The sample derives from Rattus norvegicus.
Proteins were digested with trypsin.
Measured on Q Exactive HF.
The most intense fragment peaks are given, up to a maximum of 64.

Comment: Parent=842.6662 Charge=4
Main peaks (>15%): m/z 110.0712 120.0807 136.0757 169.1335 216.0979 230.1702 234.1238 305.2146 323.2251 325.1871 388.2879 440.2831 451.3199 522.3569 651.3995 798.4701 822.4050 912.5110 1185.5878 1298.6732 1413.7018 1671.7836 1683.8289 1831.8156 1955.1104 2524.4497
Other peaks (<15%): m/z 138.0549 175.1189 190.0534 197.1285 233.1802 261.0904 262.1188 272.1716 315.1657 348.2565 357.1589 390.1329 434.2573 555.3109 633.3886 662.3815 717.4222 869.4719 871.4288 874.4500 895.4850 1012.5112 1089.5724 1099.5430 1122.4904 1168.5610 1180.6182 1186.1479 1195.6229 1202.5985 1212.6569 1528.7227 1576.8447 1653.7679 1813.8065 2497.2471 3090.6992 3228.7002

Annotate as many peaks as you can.
451.3199,y1
522.3569,y2
651.3995,y3
798.4701,y4
912.5110,y5
1212.6569,y9
869.4719,b5
1185.5878,b8
1298.6732,b9
1413.7018,b10
1671.7836,b12
1831.8156,b13
633.3886,y3-H2O
895.4850,y5-NH3
1195.6229,y9-NH3
1168.5610,b8-NH3
1653.7679,b12-H2O
1813.8065,b13-H2O
169.1335,int. PV-CO
197.1285,int. PV
234.1238,int. NF-CO
262.1188,int. NF
325.1871,int. PVQ
357.1589,int. C(cam)PV
120.0807,imm F
136.0757,imm Y
305.2146,cleaved tag

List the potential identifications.
(tmtpro)-TNVSYC(cam)GVLDEEC(cam)PVQGSGVNFEAK(tmtpro), confident, 99%

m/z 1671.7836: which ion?
The peak at m/z 1671.7836 is assigned to b12, which represents the first 12 residues (TNVSYCGVLDEE), charge 1+.

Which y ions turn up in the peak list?
y1, y2, y3, y4, y5 and y9.